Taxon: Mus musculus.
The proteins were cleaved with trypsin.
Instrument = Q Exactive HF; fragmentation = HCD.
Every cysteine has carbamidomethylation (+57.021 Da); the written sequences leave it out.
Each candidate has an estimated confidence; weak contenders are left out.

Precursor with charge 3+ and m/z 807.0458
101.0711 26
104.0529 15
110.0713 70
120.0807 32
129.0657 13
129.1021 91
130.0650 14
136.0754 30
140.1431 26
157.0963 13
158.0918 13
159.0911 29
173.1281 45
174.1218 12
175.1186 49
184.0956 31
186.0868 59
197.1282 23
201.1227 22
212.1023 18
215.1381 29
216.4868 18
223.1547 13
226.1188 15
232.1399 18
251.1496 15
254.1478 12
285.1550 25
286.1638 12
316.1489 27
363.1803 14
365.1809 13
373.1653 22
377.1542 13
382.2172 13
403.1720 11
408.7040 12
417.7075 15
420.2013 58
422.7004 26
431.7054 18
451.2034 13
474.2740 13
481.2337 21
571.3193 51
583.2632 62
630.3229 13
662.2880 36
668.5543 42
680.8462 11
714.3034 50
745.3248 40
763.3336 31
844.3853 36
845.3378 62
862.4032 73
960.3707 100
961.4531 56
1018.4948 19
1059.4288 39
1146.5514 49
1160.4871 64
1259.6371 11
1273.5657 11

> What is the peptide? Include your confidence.
- [-17.0265]-QQHGK[+100.0160]TVVGQITVDMMYGGMR, probability 99%

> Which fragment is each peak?
imm(Q) 101.0711
imm(M) 104.0529
imm(H) 110.0713
int. VG-CO 129.1021
imm(Y) 136.0754
int. VG 157.0963
y1-NH3 158.0918
int. TV-CO 173.1281
y1 175.1186
int. GQ 186.0868
int. IT-H2O 197.1282
int. TV 201.1227
a2 212.1023
int. IT 215.1381
int. VGQ 285.1550
int. TVD 316.1489
y3 363.1803
b6-H2O²⁺ 373.1653
b3 377.1542
y4-NH3 403.1720
y4 420.2013
b7-H2O²⁺ 422.7004
b7²⁺ 431.7054
b8²⁺ 481.2337
y5 583.2632
b11²⁺ 630.3229
b5 662.2880
b12²⁺ 680.8462
y6 714.3034
b6-H2O 745.3248
b6 763.3336
b7-H2O 844.3853
y7 845.3378
b7 862.4032
y8 960.3707
b9 1018.4948
y9 1059.4288
b10 1146.5514
y10 1160.4871
b11 1259.6371
y11 1273.5657

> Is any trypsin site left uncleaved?
No.

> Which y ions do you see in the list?
y1, y3, y4, y5, y6, y7, y8, y9, y10 and y11.

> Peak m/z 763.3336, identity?
Peak m/z 763.3336 -> b6: the first 6 residues (QQHGKT), charge 1+.

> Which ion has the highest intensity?
The identity of the m/z 960.3707 peak is y8: the last 8 residues (DMMYGGMR), charge 1+.